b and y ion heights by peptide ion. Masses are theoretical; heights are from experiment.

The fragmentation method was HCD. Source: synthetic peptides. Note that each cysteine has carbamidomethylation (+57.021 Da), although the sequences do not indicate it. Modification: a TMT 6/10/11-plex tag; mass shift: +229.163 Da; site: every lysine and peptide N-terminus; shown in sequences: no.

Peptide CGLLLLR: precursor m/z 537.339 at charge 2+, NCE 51
175.119;80 y1
288.203;8 y2
390.201;26 b1
401.287;4 y3
447.222;76 b2
514.371;2 y4
560.306;100 b3
627.455;2 y5
673.390;31 b4
684.477;6 y6
786.474;2 b5

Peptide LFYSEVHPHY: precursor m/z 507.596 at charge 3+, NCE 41
182.081;9 y1
277.130;3 y4^2
319.140;45 y2
343.254;98 b1
416.193;37 y3
490.323;100 b2
553.252;2 y4
653.386;33 b3
740.418;26 b4
781.363;1 y6
869.461;36 b5
968.529;9 b6

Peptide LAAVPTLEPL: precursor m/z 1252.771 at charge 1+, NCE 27
229.155;2 y2
343.254;3 b1
414.291;5 b2
485.328;21 b3
584.397;100 b4
669.382;14 y6
768.450;2 y7
782.497;7 b6
895.581;17 b7
1024.624;56 b8